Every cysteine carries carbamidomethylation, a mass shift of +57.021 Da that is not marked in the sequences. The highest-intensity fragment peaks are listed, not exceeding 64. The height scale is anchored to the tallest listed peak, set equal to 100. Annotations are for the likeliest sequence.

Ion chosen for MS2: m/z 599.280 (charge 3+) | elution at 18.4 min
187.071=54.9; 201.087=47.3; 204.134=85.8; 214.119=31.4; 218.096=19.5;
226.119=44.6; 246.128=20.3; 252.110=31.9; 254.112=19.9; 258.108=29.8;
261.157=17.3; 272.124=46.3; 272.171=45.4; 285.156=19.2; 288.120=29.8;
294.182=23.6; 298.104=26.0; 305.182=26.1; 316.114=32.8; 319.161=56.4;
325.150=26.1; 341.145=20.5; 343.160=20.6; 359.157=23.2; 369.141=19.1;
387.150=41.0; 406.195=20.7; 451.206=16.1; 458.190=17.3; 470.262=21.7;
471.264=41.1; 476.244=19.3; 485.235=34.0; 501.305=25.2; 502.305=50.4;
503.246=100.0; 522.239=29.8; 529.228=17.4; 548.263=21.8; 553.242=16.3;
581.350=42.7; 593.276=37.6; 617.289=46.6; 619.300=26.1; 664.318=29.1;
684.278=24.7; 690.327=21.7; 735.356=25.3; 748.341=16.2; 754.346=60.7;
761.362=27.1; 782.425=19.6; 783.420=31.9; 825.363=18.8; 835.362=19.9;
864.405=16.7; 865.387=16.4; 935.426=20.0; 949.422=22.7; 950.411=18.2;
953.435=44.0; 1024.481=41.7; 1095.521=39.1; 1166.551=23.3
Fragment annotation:
  187.071 internal AD
  201.087 internal AE
  204.134 y2
  214.119 internal AAA
  226.119 b3-H2O
  252.110 internal HN
  254.112 internal AEA-H2O
  258.108 internal ADA
  272.124 internal AEA
  285.156 internal AAAA
  288.120 internal TAD
  298.104 internal DAE-H2O
  316.114 internal DAE
  319.161 y3
  341.145 b4-H2O
  343.160 internal AEAA
  359.157 b4
  387.150 internal ADAE
  406.195 y4
  451.206 internal AQHN
  485.235 y5-H2O
  503.246 y5
  548.263 y11++
  593.276 p-H2O+++
  617.289 y6
  619.300 y13++
  754.346 y7
  825.363 b18++
  864.405 y8-H2O
  865.387 y8-NH3
  935.426 y9-H2O
  953.435 y9
  1024.481 y10
  1095.521 y11
  1166.551 y12
Plausible peptides:
- ATADAEAAAAAQHNPSN(+0.98)GK	98%
Modifications: deamidation on N17
Monoisotopic mass: 1794.8133 Da
Bond coverage: 13 of 18
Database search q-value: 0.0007
Source protein: NAD-dependent epimerase/dehydratase domain-containing protein (LMXM_33_3190, E9B5A8)
Position in protein: 454-472
Measured neutral mass: 1794.818 Da

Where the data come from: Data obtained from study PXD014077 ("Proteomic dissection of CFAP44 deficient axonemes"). The analysed material came from Leishmania mexicana MHOM/GT/2001/U1103. Sample conditions: strain: MHOM/GT/2001/U1103 Cas9 T7; material: flagellar skeletons (axonemes) of promastigotes; genotype: parental (Cas9 T7); extract: detergent- and salt-insoluble flagellar skeleton fraction. Enzyme: trypsin. Instrument = Q Exactive; fragmentation = HCD.